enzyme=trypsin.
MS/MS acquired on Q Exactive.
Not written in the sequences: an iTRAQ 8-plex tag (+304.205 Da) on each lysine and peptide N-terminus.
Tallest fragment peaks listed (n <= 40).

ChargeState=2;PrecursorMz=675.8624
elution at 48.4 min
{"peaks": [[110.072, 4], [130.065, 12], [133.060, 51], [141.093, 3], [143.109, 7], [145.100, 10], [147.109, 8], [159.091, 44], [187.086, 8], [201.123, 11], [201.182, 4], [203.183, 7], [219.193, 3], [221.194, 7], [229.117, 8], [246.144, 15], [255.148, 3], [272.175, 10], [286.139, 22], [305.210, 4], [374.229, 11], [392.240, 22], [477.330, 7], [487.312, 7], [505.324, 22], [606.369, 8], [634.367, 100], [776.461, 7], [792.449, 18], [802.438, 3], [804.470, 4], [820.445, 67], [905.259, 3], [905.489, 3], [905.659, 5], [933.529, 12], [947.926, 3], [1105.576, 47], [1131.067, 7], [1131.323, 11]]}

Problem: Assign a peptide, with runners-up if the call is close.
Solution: SLEWIGDIN - 0.99

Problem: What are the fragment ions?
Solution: 133.06 y1, 159.09 immonium W, 229.12 y2-NH3, 246.14 y2, 286.14 int(IGD), 305.21 whole tag, 392.24 b1, 477.33 a2, 487.31 b2-H2O, 505.32 b2, 606.37 a3, 634.37 b3, 792.45 a4, 802.44 b4-H2O, 820.45 b4, 933.53 b5, 1105.58 b7

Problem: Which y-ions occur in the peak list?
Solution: y1 and y2.